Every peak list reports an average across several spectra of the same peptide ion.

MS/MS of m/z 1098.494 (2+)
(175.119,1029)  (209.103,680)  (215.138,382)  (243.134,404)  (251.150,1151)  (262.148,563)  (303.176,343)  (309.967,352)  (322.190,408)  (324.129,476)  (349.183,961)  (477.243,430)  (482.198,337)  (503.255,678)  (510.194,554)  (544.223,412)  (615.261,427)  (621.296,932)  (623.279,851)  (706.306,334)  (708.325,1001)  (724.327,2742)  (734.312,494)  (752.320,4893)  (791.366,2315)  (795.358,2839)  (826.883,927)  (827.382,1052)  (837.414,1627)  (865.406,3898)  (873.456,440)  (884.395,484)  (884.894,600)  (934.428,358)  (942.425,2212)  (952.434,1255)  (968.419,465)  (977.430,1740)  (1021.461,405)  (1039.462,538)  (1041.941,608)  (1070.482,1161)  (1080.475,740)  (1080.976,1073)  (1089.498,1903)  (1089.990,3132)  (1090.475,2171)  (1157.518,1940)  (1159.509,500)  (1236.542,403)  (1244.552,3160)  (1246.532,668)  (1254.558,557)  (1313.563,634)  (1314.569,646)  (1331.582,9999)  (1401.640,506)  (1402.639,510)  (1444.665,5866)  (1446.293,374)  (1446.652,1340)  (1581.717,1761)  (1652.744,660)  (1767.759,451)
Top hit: LEGEDAHLSSSQFSSGSQSSR
Posterior probability: 99%
Calculated mass: 2194.9727 Da | Cleavages seen: 18 of 20 | Taxon: Homo sapiens | Order not fixed by the main ion series: G3-E4, G16-S17
Assignments: {"175.119": "y1+", "209.103": "internal AH", "215.138": "a2+", "243.134": "b2+", "251.150": "internal HL", "262.148": "y2+", "322.190": "internal AHL", "324.129": "internal DAH", "349.183": "y3+", "477.243": "y4+", "544.223": "b5+", "615.261": "b6+", "621.296": "y6+", "708.325": "y7+", "724.327": "a7+", "734.312": "b7-H2O+", "752.320": "b7+", "791.366": "y15++", "795.358": "y8+", "826.883": "y16++", "827.382": "y16++ isotope", "837.414": "a8+", "865.406": "b8+", "884.395": "y17++", "884.894": "y17++ isotope", "934.428": "b9-H2O+", "942.425": "y9+", "952.434": "b9+", "968.419": "y19-H2O++", "977.430": "y19++", "1021.461": "b10-H2O+", "1039.462": "b10+", "1041.941": "y20++", "1070.482": "y10+", "1089.498": "precursor-H2O++", "1089.990": "precursor-NH3++", "1090.475": "precursor-NH3++ isotope", "1157.518": "y11+", "1236.542": "b12-H2O+", "1244.552": "y12+", "1254.558": "b12+", "1313.563": "y13-H2O+", "1314.569": "y13-NH3+", "1331.582": "y13+", "1401.640": "b13+", "1402.639": "b13+ isotope", "1444.665": "y14+", "1581.717": "y15+", "1652.744": "y16+"}

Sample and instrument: Sample: Homo sapiens. Fragmented by HCD.